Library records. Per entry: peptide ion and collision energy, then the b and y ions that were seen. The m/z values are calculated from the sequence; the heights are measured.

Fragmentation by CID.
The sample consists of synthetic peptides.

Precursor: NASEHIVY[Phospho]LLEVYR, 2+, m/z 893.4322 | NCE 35
338.182,"130" (y2)
402.162,"10" (b4)
437.251,"230" (y3)
518.249,"10" (y7^2+)
539.221,"210" (b5)
554.247,"10" (b9^2+)
566.293,"260" (y4)
567.783,"40" (y8^2+)
610.789,"30" (b10^2+)
624.325,"110" (y9^2+)
652.305,"320" (b6)
675.310,"20" (b11^2+)
679.377,"170" (y5)
692.855,"320" (y10^2+)
724.845,"20" (b12^2+)
751.373,"180" (b7)
757.376,"120" (y11^2+)
792.461,"330" (y6)
800.892,"440" (y12^2+)
806.376,"40" (b13^2+)
836.411,"200" (y13^2+)
994.403,"130" (b8)
1035.491,"580" (y7)
1107.487,"150" (b9)
1134.559,"1000" (y8)
1220.571,"150" (b10)
1247.644,"610" (y9)
1349.614,"180" (b11)
1384.703,"180" (y10)
1448.682,"140" (b12)
1513.745,"20" (y11)
1600.777,"20" (y12)
1611.745,"60" (b13)

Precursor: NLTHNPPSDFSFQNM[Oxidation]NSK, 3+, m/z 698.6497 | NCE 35
228.134,"40" (b2)
234.145,"50" (y2)
305.137,"10" (y5^2+)
329.182,"30" (b3)
339.172,"10" (b6^2+)
348.188,"100" (y3)
369.166,"80" (y6^2+)
431.214,"30" (b8^2+)
442.700,"220" (y7^2+)
466.241,"100" (b4)
486.216,"210" (y8^2+)
488.728,"140" (b9^2+)
495.223,"200" (y4)
559.750,"140" (y9^2+)
562.262,"550" (b10^2+)
580.284,"330" (b5)
605.778,"380" (b11^2+)
609.266,"1000" (y5)
617.264,"90" (y10^2+)
660.780,"70" (y11^2+)
677.337,"420" (b6)
679.312,"520" (b12^2+)
709.306,"50" (y12^2+)
737.325,"740" (y6)
743.341,"740" (b13^2+)
757.833,"200" (y13^2+)
800.363,"190" (b14^2+)
814.854,"30" (y14^2+)
861.421,"110" (b8)
873.881,"250" (b15^2+)
883.384,"110" (y15^2+)
884.393,"480" (y7)
930.902,"160" (b16^2+)
933.907,"190" (y16^2+)
971.425,"340" (y8)
974.418,"260" (b17^2+)
976.448,"170" (b9)
990.449,"20" (y17^2+)
1118.494,"60" (y9)
1123.517,"220" (b10)
1210.549,"160" (b11)
1233.521,"10" (y10)
1357.617,"40" (b12)

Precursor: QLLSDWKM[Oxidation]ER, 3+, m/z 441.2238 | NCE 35
175.119,"24" (y1)
226.102,"12" (y3^2+)
290.150,"12" (y4^2+)
383.189,"1000" (y5^2+)
451.197,"24" (y3)
484.219,"341" (y7^2+)
540.761,"247" (y8^2+)
557.293,"59" (b5)

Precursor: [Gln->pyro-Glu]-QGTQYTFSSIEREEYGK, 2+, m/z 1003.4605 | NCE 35
367.198,"440" (y3)
398.167,"400" (b4)
496.240,"160" (y4)
512.259,"20" (y8^2+)
561.230,"540" (b5)
599.291,"90" (y10^2+)
625.283,"130" (y5)
662.278,"370" (b6)
672.825,"70" (y11^2+)
691.323,"10" (b12^2+)
723.349,"90" (y12^2+)
755.844,"20" (b13^2+)
781.384,"720" (y6)
804.881,"470" (y13^2+)
809.346,"100" (b7)
820.365,"30" (b14^2+)
868.910,"100" (y14^2+)
896.378,"160" (b8)
901.897,"20" (b15^2+)
910.427,"490" (y7)
919.434,"100" (y15^2+)
930.408,"70" (b16^2+)
983.411,"90" (b9)
1023.511,"250" (y8)
1096.495,"20" (b10)
1110.543,"560" (y9)
1197.575,"1000" (y10)
1225.537,"20" (b11)
1344.643,"700" (y11)
1381.638,"190" (b12)
1445.691,"620" (y12)
1510.681,"290" (b13)
1608.754,"130" (y13)
1639.724,"840" (b14)
1802.787,"370" (b15)
1859.808,"190" (b16)

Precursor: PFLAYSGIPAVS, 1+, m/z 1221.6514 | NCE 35
358.213,"20" (b3)
429.250,"50" (b4)
592.313,"70" (b5)
679.345,"50" (b6)
736.366,"250" (b7)
793.409,"10" (y8)
849.451,"1000" (b8)
946.503,"40" (b9)
1017.540,"100" (b10)
1116.609,"530" (b11)

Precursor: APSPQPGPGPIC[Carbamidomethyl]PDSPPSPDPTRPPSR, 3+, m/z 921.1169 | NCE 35
405.733,"250" (y7^2+)
456.257,"40" (y4)
481.241,"40" (b5)
652.341,"40" (y12^2+)
695.857,"280" (y13^2+)
801.897,"40" (y15^2+)
810.458,"70" (y7)
881.912,"30" (y16^2+)
986.981,"30" (y18^2+)
1015.492,"10" (y19^2+)
1064.018,"110" (y20^2+)
1092.529,"60" (y21^2+)
1141.055,"1000" (y22^2+)
1153.547,"40" (b23^2+)
1253.611,"100" (y24^2+)
1297.127,"90" (y25^2+)
1371.636,"120" (b14)
1390.707,"40" (y13)
1458.668,"10" (b15)
1951.885,"40" (b20)